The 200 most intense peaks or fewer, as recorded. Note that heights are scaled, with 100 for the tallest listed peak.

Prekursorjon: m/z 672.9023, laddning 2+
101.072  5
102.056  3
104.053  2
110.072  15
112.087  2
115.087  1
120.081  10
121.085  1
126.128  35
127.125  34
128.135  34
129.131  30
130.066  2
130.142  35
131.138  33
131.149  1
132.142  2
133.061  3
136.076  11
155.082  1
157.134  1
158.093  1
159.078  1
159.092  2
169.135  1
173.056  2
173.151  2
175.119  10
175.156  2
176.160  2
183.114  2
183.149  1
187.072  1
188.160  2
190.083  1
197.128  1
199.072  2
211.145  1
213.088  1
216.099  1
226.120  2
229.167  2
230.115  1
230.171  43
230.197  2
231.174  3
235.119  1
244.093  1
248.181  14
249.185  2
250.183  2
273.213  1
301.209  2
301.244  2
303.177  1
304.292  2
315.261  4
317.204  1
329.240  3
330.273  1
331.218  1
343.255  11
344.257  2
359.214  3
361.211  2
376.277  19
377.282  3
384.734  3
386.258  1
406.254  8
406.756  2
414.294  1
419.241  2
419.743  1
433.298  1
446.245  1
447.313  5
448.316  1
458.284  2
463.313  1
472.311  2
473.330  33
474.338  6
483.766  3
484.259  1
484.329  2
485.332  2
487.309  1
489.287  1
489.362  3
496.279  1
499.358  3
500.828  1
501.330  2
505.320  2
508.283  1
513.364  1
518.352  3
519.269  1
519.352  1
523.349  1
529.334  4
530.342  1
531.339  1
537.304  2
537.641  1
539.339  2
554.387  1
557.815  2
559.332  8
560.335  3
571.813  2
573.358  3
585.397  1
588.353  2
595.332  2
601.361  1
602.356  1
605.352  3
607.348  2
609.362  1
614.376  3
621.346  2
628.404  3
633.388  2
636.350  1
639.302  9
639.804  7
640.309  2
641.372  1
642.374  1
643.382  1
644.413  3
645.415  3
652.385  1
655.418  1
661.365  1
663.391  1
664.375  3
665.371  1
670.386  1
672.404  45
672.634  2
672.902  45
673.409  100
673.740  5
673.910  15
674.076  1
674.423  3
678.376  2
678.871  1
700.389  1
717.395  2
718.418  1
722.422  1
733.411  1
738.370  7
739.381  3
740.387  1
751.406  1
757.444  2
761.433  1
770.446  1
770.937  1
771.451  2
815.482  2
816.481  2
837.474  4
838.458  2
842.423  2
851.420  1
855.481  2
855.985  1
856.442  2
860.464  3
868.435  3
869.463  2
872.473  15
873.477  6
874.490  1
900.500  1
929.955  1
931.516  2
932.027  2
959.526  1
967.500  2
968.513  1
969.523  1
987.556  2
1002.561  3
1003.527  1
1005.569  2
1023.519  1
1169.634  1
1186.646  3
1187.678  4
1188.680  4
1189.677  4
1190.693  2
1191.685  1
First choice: (+229.16)-LWVEDPK(+229.16) (0.99)
PTMs: a TMT 6/10/11-plex tag on the N-terminus and a TMT 6/10/11-plex tag on K7
Chemical formula: C58[13C]8H103N11[15N]2O16
Precursor error: +3.4 ppm
Matched intensity: 44%
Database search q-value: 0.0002
Observed mass: 1343.790 Da
Explained peaks: 102.056: immonium E | 126.128: reporter ion | 127.125: reporter ion | 128.135: reporter ion | 129.131: reporter ion | 130.142: reporter ion | 131.138: reporter ion | 131.149: reporter ion | 132.142: reporter ion 13C | 159.092: immonium W | 230.171: cleaved tag | 231.174: cleaved tag 13C | 315.261: a1 | 343.255: b1 | 344.257: b1 13C | 376.277: y1 | 377.282: y1 13C | 473.330: y2 | 474.338: y2 13C | 529.334: b2 | 530.342: b2 13C | 588.353: y3 | 628.404: b3 | 672.902: p^2 | 717.395: y4 | 757.444: b4 | 872.473: b5 | 873.477: b5 13C | 969.523: b6 | 1002.561: y6

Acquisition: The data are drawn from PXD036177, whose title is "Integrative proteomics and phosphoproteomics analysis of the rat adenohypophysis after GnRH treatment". The sample is from Rattus norvegicus. Sample details: material: adenohypophysis; multiplexed conditions: negative control and GnRH (gonadorelin) treated. Protease: trypsin. Instrument: Q Exactive HF, HCD.